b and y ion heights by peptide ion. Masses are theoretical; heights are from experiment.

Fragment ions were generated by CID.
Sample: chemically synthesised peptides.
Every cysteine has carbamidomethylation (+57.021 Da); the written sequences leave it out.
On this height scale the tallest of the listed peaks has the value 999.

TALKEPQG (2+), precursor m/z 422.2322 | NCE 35
173.0921	460 "b2"
272.1605	20 "b5^2"
286.1761	100 "b3"
301.1506	50 "y3"
336.1898	90 "y6^2"
371.7083	40 "y7^2"
384.7162	709 "b7^2"
414.2711	90 "b4"
430.1932	20 "y4"
543.3137	60 "b5"
558.2882	280 "y5"
640.3665	10 "b6"
671.3723	999 "y6"
742.4094	20 "y7"

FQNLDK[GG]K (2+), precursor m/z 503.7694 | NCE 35
276.1343	360 "b2"
389.2507	629 "y2"
390.1772	180 "b3"
430.2352	40 "y6^2"
617.3617	150 "y4"
618.2882	370 "b5"
731.4046	999 "y5"
859.4632	10 "y6"
860.4261	60 "b6"

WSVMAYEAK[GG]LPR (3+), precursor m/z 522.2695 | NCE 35
175.1190	70 "y1"
272.1717	679 "y2"
274.1186	160 "b2"
314.2005	320 "y4^2"
349.7190	440 "y5^2"
373.1870	40 "b3"
385.2558	799 "y3"
414.2403	120 "y6^2"
495.7720	330 "y7^2"
504.2275	410 "b4"
531.2905	110 "y8^2"
575.2646	60 "b5"
590.7764	60 "b9^2"
596.8108	480 "y9^2"
627.3937	300 "y4"
646.3450	999 "y10^2"
647.3184	150 "b10^2"
689.8610	380 "y11^2"
695.8448	20 "b11^2"
698.4308	290 "y5"
738.3279	60 "b6"
827.4734	110 "y6"
867.3705	70 "b7"
938.4077	80 "b8"
990.5367	50 "y7"
1061.5739	80 "y8"

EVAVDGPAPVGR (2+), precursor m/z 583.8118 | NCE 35
229.1183	60 "b2"
232.1404	170 "y2"
300.1554	140 "b3"
331.2088	10 "y3"
384.7036	20 "y8^2"
399.2238	140 "b4"
428.2616	519 "y4"
434.2378	60 "y9^2"
469.7563	200 "y10^2"
499.2987	20 "y5"
514.2507	170 "b5"
519.2905	20 "y11^2"
571.2722	100 "b6"
596.3515	370 "y6"
653.3729	639 "y7"
739.3621	100 "b8"
768.3999	999 "y8"
867.4683	160 "y9"
935.4833	80 "b10"
938.5054	170 "y10"

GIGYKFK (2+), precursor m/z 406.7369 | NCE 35
147.1128	10 "y1"
171.1128	130 "b2"
228.1343	20 "b3"
294.1812	30 "y2"
321.6841	200 "y5^2"
378.2262	50 "y6^2"
391.1976	20 "b4"
422.2762	30 "y3"
585.3395	50 "y4"
642.3610	999 "y5"
666.3610	50 "b6"

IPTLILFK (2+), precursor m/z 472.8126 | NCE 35
211.1441	70 "b2"
294.1812	20 "y2"
312.1918	10 "b3"
367.7442	20 "y6^2"
407.2653	50 "y3"
416.2706	999 "y7^2"
425.2758	10 "b4"
520.3494	40 "y4"
633.4334	30 "y5"
651.4440	10 "b6"
734.4811	190 "y6"
831.5339	160 "y7"

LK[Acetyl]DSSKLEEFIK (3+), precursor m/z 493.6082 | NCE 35
147.1128	10 "y1"
284.1969	120 "b2"
351.1951	10 "b6^2"
389.7209	90 "y6^2"
399.2238	90 "b3"
407.2653	60 "y3"
453.7684	30 "y7^2"
472.2584	30 "b8^2"
486.2558	10 "b4"
536.3079	80 "y4"
536.7797	40 "b9^2"
540.8004	200 "y9^2"
573.2878	30 "b5"
598.3139	999 "y10^2"
610.3139	60 "b10^2"
665.3505	120 "y5"
666.8559	50 "b11^2"
683.3666	440 "y11^2"
701.3828	40 "b6"
778.4345	100 "y6"
1219.6205	20 "b10"